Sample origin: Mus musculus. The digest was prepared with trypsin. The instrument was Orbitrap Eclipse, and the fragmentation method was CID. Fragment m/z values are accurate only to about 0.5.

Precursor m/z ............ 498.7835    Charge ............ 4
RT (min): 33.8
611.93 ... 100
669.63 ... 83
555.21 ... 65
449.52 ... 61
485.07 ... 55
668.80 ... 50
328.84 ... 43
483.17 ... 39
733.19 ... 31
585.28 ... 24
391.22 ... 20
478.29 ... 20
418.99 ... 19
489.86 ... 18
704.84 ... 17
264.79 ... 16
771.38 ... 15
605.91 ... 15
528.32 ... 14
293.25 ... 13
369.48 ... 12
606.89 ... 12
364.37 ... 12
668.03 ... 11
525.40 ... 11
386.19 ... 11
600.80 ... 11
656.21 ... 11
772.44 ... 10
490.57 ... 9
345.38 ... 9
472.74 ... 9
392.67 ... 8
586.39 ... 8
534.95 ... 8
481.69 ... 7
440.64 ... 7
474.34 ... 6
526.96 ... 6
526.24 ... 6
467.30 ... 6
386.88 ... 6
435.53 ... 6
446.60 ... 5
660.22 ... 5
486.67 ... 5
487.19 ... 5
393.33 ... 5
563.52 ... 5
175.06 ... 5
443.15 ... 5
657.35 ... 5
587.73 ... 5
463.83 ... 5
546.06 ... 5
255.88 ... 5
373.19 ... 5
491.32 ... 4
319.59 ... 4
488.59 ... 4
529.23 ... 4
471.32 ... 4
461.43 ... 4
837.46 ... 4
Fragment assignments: 555.21 -> b5 2+; 668.80 -> b7 2+; 328.84 -> y6 2+; 483.17 -> b3 2+; 733.19 -> b9 2+; 585.28 -> y5; 391.22 -> y3; 418.99 -> b2 2+; 704.84 -> b8 2+; 264.79 -> y4 2+; 771.38 -> y7; 528.32 -> y4; 293.25 -> y5 2+; 369.48 -> b1 2+; 386.19 -> y7 2+; 656.21 -> y6; 586.39 -> y5 M+1; 175.06 -> y1; 657.35 -> y6 M+1; 373.19 -> y3-H2O; 529.23 -> y4 M+1; 471.32 -> y9 2+
Suggested sequence: (tmtpro)-K(tmtpro)VQSGLDAGHSER
Confidence: 99%
Lower-ranked matches: none
Modifications: a TMTpro tag on the N-terminus and a TMTpro tag on K1
Formula: C72[13C]14H144N22[15N]4O27
Precursor error: +0.2 ppm
Cleavages seen: 11 of 12
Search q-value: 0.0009
Organism: Mus musculus
Termini: one end was not made by the enzyme